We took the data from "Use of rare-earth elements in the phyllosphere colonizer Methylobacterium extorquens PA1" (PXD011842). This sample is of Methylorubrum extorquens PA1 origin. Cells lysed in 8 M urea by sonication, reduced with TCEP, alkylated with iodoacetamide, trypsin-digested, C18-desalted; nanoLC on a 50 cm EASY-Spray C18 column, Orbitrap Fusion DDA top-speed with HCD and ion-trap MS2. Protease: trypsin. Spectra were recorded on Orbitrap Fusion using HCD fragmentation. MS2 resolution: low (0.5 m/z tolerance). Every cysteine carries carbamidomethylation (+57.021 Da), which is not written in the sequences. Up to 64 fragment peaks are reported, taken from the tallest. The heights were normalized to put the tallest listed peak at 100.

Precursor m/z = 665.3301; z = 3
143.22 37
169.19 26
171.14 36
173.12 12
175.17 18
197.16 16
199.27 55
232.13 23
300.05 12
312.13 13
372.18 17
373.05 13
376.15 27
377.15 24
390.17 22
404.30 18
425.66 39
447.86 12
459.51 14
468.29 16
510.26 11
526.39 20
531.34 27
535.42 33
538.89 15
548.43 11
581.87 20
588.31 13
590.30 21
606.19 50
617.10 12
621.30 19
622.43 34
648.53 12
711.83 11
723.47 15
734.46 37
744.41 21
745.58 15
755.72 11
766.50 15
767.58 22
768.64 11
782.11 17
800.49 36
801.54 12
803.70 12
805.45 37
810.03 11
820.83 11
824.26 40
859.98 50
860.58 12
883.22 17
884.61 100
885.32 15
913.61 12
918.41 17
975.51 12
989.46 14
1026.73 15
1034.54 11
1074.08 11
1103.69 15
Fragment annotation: 175.17 = y_1; 232.13 = y_2; 404.30 = y_4; 535.42 = y_5; 606.19 = y_6; 734.46 = y_7; 805.45 = y_8; 918.41 = y_9; 989.46 = y_10; 1103.69 = y_11; 884.61 = y_17²⁺; 590.30 = y_17³⁺; 538.89 = b_10²⁺; 824.26 = b_16²⁺; 588.31 = y_6-H2O; 199.27 = a_2
Candidate sequences: {"ILPVDSEHNALAQAMGDGR": "firm"}
Mods: none
Formula: C83H136N26O29S
Error: -0.1 ppm
Explained intensity: 36%
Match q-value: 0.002
Measured neutral mass: 1992.968 Da
Residues the ladder does not order: P3-H8